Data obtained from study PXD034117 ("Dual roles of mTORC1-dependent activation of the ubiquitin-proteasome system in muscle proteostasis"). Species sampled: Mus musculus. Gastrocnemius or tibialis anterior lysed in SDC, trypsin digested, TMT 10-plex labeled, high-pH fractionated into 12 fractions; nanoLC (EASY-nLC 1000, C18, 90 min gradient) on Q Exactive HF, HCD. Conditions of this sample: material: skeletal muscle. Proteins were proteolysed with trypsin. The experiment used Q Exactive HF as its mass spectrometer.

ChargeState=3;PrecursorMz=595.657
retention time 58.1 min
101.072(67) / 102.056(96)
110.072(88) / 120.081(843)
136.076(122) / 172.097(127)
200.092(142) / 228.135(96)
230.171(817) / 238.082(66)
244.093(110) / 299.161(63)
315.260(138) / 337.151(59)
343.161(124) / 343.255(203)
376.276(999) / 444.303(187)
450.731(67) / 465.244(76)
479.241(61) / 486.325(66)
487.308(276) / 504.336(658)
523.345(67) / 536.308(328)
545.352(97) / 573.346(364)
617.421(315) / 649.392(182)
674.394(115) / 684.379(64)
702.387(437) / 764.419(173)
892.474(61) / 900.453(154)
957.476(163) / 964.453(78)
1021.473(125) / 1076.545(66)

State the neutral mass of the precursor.
The value is 1783.949 Da, the product of (m/z − 1.00728) and 3.

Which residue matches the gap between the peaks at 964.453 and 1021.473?
Peak-to-peak difference 57.020; matches glycine (G), residue mass 57.021.

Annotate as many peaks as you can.
376.276 (y1), 504.336 (y2), 617.421 (y3), 343.255 (b1), 444.303 (b2), 573.346 (b3), 702.387 (b4), 964.453 (b6), 1021.473 (b7), 486.325 (y2-H2O), 487.308 (y2-NH3), 684.379 (b4-H2O), 900.453 (b6-CH4SO), 957.476 (b7-CH4SO), 315.260 (a1), 545.352 (a3), 674.394 (a4), 101.072 (imm Q), 102.056 (imm E), 120.081 (imm F), 230.171 (intact tag)

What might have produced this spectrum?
{"(tmt)-ITEEM(ox)DGFLQK(tmt)": 0.99}